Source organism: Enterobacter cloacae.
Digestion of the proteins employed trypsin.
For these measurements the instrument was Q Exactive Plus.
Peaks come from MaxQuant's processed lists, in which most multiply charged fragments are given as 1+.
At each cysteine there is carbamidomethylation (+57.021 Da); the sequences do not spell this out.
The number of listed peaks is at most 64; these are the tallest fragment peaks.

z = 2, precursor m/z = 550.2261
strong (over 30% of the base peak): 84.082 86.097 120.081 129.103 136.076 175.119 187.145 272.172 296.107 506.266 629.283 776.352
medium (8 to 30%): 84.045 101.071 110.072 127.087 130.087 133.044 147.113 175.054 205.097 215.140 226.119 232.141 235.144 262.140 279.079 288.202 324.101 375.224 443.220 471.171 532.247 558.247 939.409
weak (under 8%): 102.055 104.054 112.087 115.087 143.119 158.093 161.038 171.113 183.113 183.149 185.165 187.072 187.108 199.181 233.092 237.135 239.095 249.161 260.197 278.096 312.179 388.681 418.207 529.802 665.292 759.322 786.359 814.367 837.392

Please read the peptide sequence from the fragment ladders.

Since the precursor at m/z 550.2261 has charge 2+, its neutral mass is 1098.438 Da.

y fragments, read from the C-terminus, starting with one water and one proton (19.018):
y1 175.119: +156.101 = R
y2 312.179: +137.060 = H
y3 443.220: +131.041 = M
y4 558.247: +115.027 = D
y5 629.283: +71.036 = A
y6 776.352: +147.069 = F
y7 939.409: +163.057 = Y
From the final y ion to the full peptide (MH+): 160.04 = C(+57.02)

b ions, from the N-terminus, starting at a proton (1.007):
b2 324.101: +323.094 = a mass that would fit C(+57.02) + Y
b3 471.171: +147.070 = F

The matched peptide reads CYFADMHR and has a calculated mass of 1098.438 Da.

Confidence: near certain
Ion assignments: a2 = 296.107 | y6 = 776.352 | imm. Y = 136.076 | y5 = 629.283 | y1 = 175.119 | imm. F = 120.081 | y3 = 443.220 | imm. H = 110.072 | y4 = 558.247 | b2 = 324.101 | a1 = 133.044 | y7 = 939.409 | b3 = 471.171 | y1-NH3 = 158.093 | y2 = 312.179 | imm. M = 104.054 | y6-NH3 = 759.322 | y6²⁺ = 388.681 | int AD = 187.072 | imm. R-NH3 = 112.087